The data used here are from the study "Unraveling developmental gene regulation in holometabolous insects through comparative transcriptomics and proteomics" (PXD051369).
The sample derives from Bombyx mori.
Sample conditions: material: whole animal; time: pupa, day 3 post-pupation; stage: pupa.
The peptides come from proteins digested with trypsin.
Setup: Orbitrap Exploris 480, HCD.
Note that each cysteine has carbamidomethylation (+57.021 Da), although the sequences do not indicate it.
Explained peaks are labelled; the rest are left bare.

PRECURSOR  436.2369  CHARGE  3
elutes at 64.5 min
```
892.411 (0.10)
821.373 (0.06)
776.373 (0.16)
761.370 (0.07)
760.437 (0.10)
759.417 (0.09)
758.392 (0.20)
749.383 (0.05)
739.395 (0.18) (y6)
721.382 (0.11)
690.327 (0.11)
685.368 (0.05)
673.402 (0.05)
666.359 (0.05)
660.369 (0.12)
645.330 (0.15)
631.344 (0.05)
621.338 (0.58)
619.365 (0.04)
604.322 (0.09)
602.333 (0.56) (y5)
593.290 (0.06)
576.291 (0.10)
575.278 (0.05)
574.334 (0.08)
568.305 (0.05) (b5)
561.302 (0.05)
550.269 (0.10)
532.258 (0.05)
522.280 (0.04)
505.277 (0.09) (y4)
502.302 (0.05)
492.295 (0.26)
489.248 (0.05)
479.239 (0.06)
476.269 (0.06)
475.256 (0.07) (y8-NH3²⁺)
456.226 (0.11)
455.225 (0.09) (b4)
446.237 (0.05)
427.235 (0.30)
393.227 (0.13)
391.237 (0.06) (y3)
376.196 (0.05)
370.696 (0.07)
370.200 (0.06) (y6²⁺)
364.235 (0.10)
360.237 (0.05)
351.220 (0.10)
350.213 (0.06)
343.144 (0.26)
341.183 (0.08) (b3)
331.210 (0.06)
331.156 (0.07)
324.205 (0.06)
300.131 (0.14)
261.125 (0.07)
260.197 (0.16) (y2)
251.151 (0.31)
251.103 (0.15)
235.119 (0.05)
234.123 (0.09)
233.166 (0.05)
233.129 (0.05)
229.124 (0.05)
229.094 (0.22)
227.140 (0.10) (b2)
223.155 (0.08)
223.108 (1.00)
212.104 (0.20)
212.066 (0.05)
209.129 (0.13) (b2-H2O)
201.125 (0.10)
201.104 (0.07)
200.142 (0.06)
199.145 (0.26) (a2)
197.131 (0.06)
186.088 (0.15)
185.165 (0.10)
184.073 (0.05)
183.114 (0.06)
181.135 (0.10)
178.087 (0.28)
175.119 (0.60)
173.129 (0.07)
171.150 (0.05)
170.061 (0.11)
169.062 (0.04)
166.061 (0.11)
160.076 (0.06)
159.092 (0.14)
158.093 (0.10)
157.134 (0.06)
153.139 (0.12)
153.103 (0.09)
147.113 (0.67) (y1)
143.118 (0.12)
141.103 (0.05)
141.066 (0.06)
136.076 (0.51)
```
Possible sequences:
1. (ac)-LANNIHPNMIK (confidence 90%)
PTMs: acetylation on the N-terminus | Monoisotopic mass: 1305.6863 Da | Mass error: +1.9 ppm | Cleavages seen: 9 of 10 | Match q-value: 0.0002 | Protein's organism: Bombyx mori | Observed mass: 1305.689 Da | Stretches of unproven order: L1-A2